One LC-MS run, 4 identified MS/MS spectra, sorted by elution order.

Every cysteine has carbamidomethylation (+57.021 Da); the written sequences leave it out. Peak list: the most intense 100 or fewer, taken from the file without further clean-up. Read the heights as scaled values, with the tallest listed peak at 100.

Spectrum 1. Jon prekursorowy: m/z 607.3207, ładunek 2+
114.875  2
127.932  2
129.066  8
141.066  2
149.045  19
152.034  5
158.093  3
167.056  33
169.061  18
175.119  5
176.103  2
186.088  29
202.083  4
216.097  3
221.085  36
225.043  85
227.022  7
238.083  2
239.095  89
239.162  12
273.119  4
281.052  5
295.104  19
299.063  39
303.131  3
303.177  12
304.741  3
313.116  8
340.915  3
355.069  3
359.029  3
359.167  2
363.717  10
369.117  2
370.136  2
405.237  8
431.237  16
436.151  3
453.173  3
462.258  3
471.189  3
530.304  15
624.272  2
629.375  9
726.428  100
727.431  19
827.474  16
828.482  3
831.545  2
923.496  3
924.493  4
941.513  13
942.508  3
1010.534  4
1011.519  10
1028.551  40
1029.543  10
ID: GQSNTPVVQGAR, high
Assigned peaks: 129.066 [internal-GA] | 158.093 [a2+] | 169.061 [b2-NH3+] | 175.119 [y1+] | 186.088 [b2+] | 202.083 [internal-SN] | 216.097 [internal-QS] | 273.119 [b3+] | 303.131 [internal-SNT] | 303.177 [y3+] | 363.717 [y7++] | 370.136 [b4-NH3+] | 405.237 [y8-H2O++] | 431.237 [y4+] | 462.258 [y9-H2O++] | 471.189 [b5-NH3+] | 530.304 [y5+] | 629.375 [y6+] | 726.428 [y7+] | 727.431 [y7+ M+1] | 827.474 [y8+] | 828.482 [y8+ M+1] | 923.496 [y9-H2O+] | 924.493 [y9-NH3+] | 941.513 [y9+] | 942.508 [y9+ M+1] | 1010.534 [y10-H2O+] | 1011.519 [y10-NH3+] | 1028.551 [y10+]

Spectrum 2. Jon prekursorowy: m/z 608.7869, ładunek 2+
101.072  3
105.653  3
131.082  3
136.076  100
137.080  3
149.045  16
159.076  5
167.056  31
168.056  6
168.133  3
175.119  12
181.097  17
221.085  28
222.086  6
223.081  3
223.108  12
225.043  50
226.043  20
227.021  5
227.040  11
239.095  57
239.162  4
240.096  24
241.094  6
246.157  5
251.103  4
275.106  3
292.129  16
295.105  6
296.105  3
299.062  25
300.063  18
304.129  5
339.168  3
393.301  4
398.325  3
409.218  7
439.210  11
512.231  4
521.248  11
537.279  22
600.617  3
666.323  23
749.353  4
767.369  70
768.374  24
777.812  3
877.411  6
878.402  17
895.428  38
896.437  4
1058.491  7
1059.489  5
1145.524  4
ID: ASYQTEQYAR, high
Assigned peaks: 101.072 [imm. Q] | 131.082 [a2+] | 136.076 [imm. Y] | 137.080 [imm. Y M+1] | 159.076 [b2+] | 175.119 [y1+] | 223.108 [internal-SY-CO] | 246.157 [y2+] | 251.103 [internal-SY] | 292.129 [internal-YQ] | 304.129 [b3-H2O+] | 409.218 [y3+] | 439.210 [y7-H2O++] | 537.279 [y4+] | 666.323 [y5+] | 749.353 [y6-H2O+] | 767.369 [y6+] | 768.374 [y6+ M+1] | 877.411 [y7-H2O+] | 878.402 [y7-NH3+] | 895.428 [y7+] | 896.437 [y7+ M+1] | 1058.491 [y8+] | 1059.489 [y8+ M+1] | 1145.524 [y9+]

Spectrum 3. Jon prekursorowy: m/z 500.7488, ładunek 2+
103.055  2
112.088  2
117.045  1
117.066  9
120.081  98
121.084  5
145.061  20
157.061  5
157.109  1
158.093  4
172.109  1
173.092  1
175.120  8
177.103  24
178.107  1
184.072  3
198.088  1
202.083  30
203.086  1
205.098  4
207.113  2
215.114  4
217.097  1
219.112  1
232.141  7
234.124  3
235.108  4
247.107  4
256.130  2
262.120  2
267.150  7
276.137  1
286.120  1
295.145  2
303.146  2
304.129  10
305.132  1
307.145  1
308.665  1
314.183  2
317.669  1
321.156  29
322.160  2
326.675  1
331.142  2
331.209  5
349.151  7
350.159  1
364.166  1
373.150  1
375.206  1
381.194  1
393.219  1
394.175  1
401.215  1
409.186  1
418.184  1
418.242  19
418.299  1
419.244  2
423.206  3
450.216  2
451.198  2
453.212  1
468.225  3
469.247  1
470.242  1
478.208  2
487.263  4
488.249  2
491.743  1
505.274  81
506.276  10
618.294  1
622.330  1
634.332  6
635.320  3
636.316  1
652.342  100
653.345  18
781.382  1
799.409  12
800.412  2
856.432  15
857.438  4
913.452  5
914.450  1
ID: SGGFFSSVGR, high
Assigned peaks: 112.088 [imm. R-NH3] | 117.066 [a2+] | 120.081 [imm. F] | 121.084 [imm. F M+1] | 145.061 [b2+] | 157.109 [y1-H2O+] | 158.093 [y1-NH3+] | 175.120 [y1+] | 177.103 [internal-GF-CO] | 178.107 [internal-GF-CO M+1] | 184.072 [b3-H2O+] | 202.083 [b3+] | 203.086 [b3+ M+1] | 205.098 [internal-GF] | 207.113 [internal-FS-CO] | 215.114 [y2-NH3+] | 217.097 [internal-FS-H2O] | 232.141 [y2+] | 235.108 [internal-FS] | 262.120 [internal-GGF] | 267.150 [internal-FF-CO] | 295.145 [internal-FF] | 314.183 [y3-NH3+] | 317.669 [y6-H2O++] | 321.156 [a4+] | 322.160 [a4+ M+1] | 326.675 [y6++] | 331.142 [b4-H2O+] | 331.209 [y3+] | 349.151 [b4+] | 401.215 [y4-NH3+] | 409.186 [internal-GGFF] | 418.242 [y4+] | 419.244 [y4+ M+1] | 478.208 [b5-H2O+] | 487.263 [y5-H2O+] | 488.249 [y5-NH3+] | 491.743 [precursor-H2O++] | 505.274 [y5+] | 506.276 [y5+ M+1] | 634.332 [y6-H2O+] | 635.320 [y6-NH3+] | 652.342 [y6+] | 653.345 [y6+ M+1] | 799.409 [y7+] | 800.412 [y7+ M+1] | 856.432 [y8+] | 857.438 [y8+ M+1] | 913.452 [y9+] | 914.450 [y9+ M+1]

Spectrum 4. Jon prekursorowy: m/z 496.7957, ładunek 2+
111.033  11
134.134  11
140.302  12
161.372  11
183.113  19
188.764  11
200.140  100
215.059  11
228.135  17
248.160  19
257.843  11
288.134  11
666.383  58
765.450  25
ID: NLVGTFITK, fairly high
Assigned peaks: 200.140 [a2+] | 228.135 [b2+] | 248.160 [y2+] | 666.383 [y6+] | 765.450 [y7+]

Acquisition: Sample species: Caenorhabditis elegans. Sample details: material: embryo extract; genotype: endogenous GFP-tagged BUB-1; treatment: GFP nanobody pull-down. Proteolysis: trypsin. The data come from Q Exactive Plus.